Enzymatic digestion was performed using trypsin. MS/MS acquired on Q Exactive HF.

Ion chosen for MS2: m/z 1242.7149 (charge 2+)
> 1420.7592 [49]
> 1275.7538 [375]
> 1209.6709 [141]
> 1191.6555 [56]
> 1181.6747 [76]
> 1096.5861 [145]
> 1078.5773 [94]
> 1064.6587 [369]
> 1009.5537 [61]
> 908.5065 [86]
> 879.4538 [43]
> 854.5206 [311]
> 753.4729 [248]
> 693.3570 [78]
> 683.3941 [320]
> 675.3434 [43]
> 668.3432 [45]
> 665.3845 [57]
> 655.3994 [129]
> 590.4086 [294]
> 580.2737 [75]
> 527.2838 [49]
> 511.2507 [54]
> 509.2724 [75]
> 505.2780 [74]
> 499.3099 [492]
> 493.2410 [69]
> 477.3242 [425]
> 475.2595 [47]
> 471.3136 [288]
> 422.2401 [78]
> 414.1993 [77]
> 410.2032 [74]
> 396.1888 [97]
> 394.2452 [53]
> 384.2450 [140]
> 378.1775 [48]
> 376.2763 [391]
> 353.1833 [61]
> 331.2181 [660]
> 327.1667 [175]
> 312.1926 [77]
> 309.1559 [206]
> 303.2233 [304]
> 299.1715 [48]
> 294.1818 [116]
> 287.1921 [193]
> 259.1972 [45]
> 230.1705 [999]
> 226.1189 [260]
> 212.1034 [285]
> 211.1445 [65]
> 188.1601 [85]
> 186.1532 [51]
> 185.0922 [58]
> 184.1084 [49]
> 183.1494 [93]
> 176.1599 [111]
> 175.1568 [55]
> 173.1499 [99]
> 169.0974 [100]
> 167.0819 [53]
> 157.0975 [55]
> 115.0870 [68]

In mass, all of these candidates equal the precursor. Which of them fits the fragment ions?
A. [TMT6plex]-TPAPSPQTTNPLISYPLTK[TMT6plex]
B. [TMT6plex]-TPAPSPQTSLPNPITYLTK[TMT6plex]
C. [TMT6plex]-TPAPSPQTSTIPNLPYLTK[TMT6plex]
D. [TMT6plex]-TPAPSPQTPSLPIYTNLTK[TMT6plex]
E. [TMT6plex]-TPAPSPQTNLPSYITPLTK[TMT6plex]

(B)

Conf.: 99%
Fragment ions: internal PS-CO = 157.0975, internal PS-H2O = 167.0819, internal PA = 169.0974, internal LP-CO = 183.1494, internal PN-CO = 184.1084, internal PS = 185.0922, internal LP = 211.1445, internal PN = 212.1034, internal PQ = 226.1189, cleaved tag = 230.1705, internal PIT-H2O = 294.1818, a1 = 303.2233, internal PNP = 309.1559, internal PIT = 312.1926, internal PQT = 327.1667, b1 = 331.2181, internal PAPS = 353.1833, y1 = 376.2763, internal PSPQ = 410.2032, internal SPQT = 414.1993, internal LPNP = 422.2401, a3 = 471.3136, internal PITY = 475.2595, y2 = 477.3242, b3 = 499.3099, internal PSPQT = 511.2507, internal PQTSL = 527.2838, y3 = 590.4086, a5 = 655.3994, b5-H2O = 665.3845, b5 = 683.3941, y4 = 753.4729, y5 = 854.5206, b7 = 908.5065, b8 = 1009.5537, y7 = 1064.6587, b9-H2O = 1078.5773, b9 = 1096.5861, a10 = 1181.6747, b10-H2O = 1191.6555, b10 = 1209.6709, y9 = 1275.7538, b12 = 1420.7592